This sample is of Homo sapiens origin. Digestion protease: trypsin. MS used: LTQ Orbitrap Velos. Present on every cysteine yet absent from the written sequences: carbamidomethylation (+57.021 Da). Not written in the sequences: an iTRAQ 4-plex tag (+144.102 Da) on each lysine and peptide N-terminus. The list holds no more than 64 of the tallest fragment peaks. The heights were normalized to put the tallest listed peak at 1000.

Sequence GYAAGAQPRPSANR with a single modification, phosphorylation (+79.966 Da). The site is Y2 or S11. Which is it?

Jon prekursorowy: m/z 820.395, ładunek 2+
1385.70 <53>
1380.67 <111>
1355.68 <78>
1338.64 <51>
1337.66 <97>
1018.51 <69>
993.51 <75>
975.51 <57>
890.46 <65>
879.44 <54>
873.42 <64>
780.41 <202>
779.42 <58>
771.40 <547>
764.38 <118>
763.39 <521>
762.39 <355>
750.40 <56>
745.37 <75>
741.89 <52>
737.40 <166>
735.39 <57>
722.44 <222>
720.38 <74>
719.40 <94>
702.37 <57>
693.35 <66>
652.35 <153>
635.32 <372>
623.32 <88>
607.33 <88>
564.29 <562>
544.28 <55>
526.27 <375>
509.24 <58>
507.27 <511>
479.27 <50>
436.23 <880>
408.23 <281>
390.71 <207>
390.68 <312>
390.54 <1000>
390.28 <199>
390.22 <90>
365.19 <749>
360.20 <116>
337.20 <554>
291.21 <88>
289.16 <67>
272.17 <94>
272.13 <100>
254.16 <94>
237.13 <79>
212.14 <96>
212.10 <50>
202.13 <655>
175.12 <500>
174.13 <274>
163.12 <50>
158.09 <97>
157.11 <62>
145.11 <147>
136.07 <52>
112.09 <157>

Site assignment: S11 (GYAAGAQPRPS[+79.9663]ANR). When tested against b2 at 365.19, b3 at 436.23 and b5 at 564.29, the placement at S11 holds and the placement at Y2 does not.

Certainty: 0.99
Explained peaks:
imm R-NH3 112.09
imm Y 136.07
intact tag 145.11
y1-H2O 157.11
y1-NH3 158.09
a1 174.13
y1 175.12
b1 202.13
internal PR 254.16
y2-NH3 272.13
y2 289.16
a2 337.20
y3 360.20
b2 365.19
y7-H3PO4++ 390.22
a3 408.23
b3 436.23
a4 479.27
b4 507.27
y5-H3PO4 526.27
b5 564.29
a6 607.33
b6 635.32
a7 735.39
b7-H2O 745.37
b7 763.39
b7 isotope 764.38
precursor-H3PO4++ 771.40
y7-H3PO4 779.42